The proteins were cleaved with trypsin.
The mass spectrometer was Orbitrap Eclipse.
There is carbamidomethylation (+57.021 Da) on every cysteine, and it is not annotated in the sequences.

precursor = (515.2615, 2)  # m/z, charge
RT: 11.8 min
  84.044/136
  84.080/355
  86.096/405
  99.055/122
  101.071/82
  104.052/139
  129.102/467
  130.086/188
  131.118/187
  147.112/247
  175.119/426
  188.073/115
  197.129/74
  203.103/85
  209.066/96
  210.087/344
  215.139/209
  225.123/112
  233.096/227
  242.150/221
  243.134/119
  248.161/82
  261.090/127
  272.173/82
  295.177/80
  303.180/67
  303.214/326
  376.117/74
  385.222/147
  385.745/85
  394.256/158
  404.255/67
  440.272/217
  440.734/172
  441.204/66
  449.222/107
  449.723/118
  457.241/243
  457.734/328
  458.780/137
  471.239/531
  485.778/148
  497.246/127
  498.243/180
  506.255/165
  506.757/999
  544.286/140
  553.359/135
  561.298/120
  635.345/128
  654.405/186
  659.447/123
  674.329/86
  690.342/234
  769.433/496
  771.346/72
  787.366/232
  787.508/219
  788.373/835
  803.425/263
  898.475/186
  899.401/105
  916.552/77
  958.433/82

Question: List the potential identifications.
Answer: MEDTLHKR
Confidence in the match: 99%
Runners-up: none

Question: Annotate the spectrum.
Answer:
84.044	Imm-E-H2O
84.080	Imm-K-NH3
86.096	Imm-L/I
104.052	Imm-M
175.119	y1
233.096	a2
261.090	b2
303.214	y2
376.117	b3
385.222	y6^2
440.272	y3
440.734	y7-H2O^2
506.255	parent-H2O^2
553.359	y4
654.405	y5
769.433	y6
898.475	y7

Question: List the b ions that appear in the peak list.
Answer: b2 and b3.

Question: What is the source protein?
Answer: Chaperone protein ClpC, chloroplastic (P35100, Pisum sativum), residues 600 to 607 (shared; other genes: 2).

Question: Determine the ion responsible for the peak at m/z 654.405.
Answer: m/z 654.405 is due to y5, that is, the last 5 residues (TLHKR), charge 1+.